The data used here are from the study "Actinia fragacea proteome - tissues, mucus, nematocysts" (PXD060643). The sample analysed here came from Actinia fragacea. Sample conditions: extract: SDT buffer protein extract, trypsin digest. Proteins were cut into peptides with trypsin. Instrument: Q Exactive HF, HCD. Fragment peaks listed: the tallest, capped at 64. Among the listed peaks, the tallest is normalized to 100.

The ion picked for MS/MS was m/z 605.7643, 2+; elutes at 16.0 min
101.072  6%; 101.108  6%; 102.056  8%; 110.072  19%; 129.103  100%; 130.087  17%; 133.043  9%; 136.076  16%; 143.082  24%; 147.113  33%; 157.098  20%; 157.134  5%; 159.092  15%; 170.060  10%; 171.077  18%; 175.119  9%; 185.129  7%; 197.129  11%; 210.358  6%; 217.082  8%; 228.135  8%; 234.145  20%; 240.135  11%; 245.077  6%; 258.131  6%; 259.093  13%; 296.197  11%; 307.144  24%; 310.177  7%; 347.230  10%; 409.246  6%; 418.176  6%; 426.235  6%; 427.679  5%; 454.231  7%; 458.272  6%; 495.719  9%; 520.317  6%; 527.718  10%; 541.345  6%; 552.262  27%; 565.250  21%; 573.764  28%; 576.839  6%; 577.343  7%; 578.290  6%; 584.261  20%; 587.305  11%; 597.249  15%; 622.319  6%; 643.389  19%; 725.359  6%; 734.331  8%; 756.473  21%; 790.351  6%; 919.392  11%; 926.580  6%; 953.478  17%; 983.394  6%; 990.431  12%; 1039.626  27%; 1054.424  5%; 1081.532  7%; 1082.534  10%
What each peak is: 101.11: immonium K, 102.06: immonium E, 129.10: a1, 130.09: y1-NH3, 133.04: immonium C(cam), 147.11: y1, 157.10: b1, 228.14: b2, 307.14: y2, 418.18: y3-H2O, 427.68: y6²⁺, 495.72: y8-CH4SO²⁺, 527.72: y8²⁺, 573.76: parent-CH4SO²⁺, 597.25: parent-NH3²⁺, 790.35: y6-CH4SO, 919.39: y7-CH4SO, 983.39: y7, 990.43: y8-CH4SO, 1054.42: y8
First choice: [Carbamyl]-LAEM[Oxidation]RDEC[Carbamidomethyl]K (prob. 0.90)
Calculated monoisotopic mass: 1209.5118 Da
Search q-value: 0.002